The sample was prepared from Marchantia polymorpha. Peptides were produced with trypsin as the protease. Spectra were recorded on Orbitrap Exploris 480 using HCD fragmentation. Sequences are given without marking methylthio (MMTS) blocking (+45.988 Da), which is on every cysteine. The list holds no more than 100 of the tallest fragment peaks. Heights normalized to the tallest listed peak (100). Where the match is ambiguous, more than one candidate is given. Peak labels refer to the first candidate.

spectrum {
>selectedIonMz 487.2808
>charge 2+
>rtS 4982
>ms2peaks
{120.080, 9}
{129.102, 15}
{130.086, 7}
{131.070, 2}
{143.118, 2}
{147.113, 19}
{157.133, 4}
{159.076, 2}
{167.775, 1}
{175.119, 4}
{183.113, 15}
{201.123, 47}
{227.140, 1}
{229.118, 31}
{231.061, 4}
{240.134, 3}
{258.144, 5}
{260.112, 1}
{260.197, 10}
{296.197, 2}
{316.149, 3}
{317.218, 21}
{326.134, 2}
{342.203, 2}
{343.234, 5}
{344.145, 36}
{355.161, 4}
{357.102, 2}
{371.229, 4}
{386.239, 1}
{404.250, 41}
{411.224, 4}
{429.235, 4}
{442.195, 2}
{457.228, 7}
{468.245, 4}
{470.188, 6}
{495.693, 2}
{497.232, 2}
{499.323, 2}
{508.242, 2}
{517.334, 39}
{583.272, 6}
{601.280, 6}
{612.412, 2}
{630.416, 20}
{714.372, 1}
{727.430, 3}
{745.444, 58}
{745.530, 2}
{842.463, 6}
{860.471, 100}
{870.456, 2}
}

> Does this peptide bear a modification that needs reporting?
No, none to report.

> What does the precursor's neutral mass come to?
972.547 Da [(m/z − 1.00728) × 2].

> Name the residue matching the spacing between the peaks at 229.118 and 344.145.
The difference is 115.027, which corresponds to aspartate (D), residue mass 115.027.

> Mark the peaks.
{"129.10": "y1-18", "130.09": "y1-17", "147.11": "y1", "201.12": "a2", "229.12": "b2", "231.06": "internal DD", "240.13": "internal LSG-18", "258.14": "internal LSG", "260.20": "y2", "316.15": "a3", "317.22": "y3", "326.13": "b3-18", "342.20": "internal DIL", "344.15": "b3", "371.23": "internal ILSG", "386.24": "y4-18", "404.25": "y4", "429.24": "a4", "457.23": "b4", "499.32": "y5-18", "517.33": "y5", "612.41": "y6-18", "630.42": "y6", "714.37": "b7", "727.43": "y7-18", "745.44": "y7", "842.46": "y8-18", "860.47": "y8"}

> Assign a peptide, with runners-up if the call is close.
{"IDDILSGLK": 0.99}

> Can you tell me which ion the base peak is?
The peak at m/z 860.471 belongs to y8, i.e. the last 8 residues (DDILSGLK), charge 1+.

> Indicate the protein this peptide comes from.
T-complex protein 1 subunit gamma (Mp_7g14360, A0AAF6BZI4), residues 519 to 527 (shared; other genes: 1).

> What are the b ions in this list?
b2, b3, b4 and b7.

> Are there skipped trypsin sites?
No, none.